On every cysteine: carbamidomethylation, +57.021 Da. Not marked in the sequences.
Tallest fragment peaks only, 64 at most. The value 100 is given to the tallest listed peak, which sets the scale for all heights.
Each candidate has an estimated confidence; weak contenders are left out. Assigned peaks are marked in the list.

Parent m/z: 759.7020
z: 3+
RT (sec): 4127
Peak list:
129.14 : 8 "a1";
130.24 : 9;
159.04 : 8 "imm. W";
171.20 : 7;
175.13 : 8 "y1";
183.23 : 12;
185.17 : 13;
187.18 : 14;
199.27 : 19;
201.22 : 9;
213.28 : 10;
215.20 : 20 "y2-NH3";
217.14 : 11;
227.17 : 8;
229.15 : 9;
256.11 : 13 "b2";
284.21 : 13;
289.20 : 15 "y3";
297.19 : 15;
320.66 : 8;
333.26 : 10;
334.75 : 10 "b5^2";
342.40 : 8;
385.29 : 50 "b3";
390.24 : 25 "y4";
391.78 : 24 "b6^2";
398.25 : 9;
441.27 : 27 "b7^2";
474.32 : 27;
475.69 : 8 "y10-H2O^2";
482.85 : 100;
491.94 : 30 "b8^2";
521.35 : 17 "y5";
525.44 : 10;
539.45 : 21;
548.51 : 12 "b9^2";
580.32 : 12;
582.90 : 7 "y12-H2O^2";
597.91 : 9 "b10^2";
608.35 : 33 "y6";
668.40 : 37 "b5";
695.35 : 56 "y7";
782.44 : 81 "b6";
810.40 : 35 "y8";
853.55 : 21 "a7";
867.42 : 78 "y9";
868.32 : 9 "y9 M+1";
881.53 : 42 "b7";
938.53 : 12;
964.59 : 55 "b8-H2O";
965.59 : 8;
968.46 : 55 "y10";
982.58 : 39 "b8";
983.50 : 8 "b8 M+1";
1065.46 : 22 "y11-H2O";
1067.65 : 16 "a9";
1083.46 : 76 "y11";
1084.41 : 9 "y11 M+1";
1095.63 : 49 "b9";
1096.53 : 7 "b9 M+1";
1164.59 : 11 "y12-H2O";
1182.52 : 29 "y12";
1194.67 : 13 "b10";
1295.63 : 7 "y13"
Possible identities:
- RVEPWNVTLVDTGDSSMTGGR - very strong
Modified residues: none
Formula: C95H153N29O34S
Precursor error: -0.6 ppm
Share of listed intensity explained: 74%
Neutral mass: 2276.084 Da

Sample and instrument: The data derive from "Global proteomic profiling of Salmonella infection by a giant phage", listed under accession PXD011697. The sample was obtained from Salmonella phage SPN3US. Experimental condition: material: cells; medium: M9CA medium with glucose. Protein digestion was performed with trypsin. MS instrument: Orbitrap Fusion Lumos. Low-resolution MS/MS; allow 0.5 m/z on fragment masses.